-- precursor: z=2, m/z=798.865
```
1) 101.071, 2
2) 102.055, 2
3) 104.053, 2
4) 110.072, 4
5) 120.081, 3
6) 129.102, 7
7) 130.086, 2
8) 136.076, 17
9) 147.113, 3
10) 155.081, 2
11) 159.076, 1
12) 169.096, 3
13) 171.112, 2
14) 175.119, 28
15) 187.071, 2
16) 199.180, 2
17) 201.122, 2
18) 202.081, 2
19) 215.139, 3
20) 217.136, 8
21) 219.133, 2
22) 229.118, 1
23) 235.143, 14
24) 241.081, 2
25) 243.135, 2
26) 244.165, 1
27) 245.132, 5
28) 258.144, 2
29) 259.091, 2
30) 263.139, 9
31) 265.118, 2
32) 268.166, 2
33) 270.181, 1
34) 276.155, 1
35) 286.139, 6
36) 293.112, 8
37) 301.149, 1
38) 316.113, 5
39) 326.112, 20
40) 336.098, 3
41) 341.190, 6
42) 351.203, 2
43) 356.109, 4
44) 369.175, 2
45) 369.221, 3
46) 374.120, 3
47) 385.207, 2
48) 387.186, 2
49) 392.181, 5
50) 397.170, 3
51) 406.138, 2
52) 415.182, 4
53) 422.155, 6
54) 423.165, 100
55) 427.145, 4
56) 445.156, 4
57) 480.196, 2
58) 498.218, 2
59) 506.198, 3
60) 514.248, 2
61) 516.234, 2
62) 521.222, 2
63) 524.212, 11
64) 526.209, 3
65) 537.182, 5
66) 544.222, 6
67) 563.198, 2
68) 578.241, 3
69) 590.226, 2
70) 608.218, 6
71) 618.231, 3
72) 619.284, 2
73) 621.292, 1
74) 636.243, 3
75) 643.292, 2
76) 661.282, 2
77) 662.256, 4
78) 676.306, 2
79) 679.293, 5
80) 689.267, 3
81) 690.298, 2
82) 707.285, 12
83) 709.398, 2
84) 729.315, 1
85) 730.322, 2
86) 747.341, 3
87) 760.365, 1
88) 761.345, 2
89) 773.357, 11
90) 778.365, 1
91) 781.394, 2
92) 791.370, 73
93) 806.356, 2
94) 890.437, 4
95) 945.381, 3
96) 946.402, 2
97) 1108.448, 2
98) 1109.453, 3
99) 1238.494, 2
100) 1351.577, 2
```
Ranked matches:
- VYEEDAVPGLTPC[Trioxidation]R | probable, 90%
Modified residues: trioxidation on C13
Chemical formula: C67H105N17O26S
Explained intensity: 72%
Backbone bonds with an ion: 10 of 13
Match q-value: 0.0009
Stretches of unproven order: V1-Y2, P8-L10
Explained peaks:
y1+	175.12
y2+	326.11
y3+	423.17
y4+	524.21
y7+	791.37
y8+	890.44
b2+	263.14
b3+	392.18
b4+	521.22
b5+	636.24
b6+	707.29
b7+	806.36
y3-NH3+	406.14
y4-H2O+	506.20
y5-H2O+	619.28
y6-H2O+	676.31
y7-H2O+	773.36
y7-H2O++	387.19
a2+	235.14
a6+	679.29
a7+	778.37
int. PG	155.08
int. DA-CO	159.08
int. AV	171.11
int. DA	187.07
int. LT	215.14
int. EE-H2O	241.08
int. EE	259.09
int. YE-CO	265.12
int. AVP	268.17
int. DAV	286.14
int. YE	293.11
int. EDA	316.11
int. EED-H2O	356.11
int. EED	374.12
int. EDAV	415.18
int. YEE	422.16
int. EEDA	445.16
int. YEED	537.18
immonium E	102.06
immonium Y	136.08

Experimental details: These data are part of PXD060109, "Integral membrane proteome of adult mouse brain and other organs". Sample source (organism): Mus musculus. Conditions of this sample: genotype: wild type; material: lung; extract: integral membrane fraction (carbonate-extracted); time: adult. Cleavage enzyme: trypsin.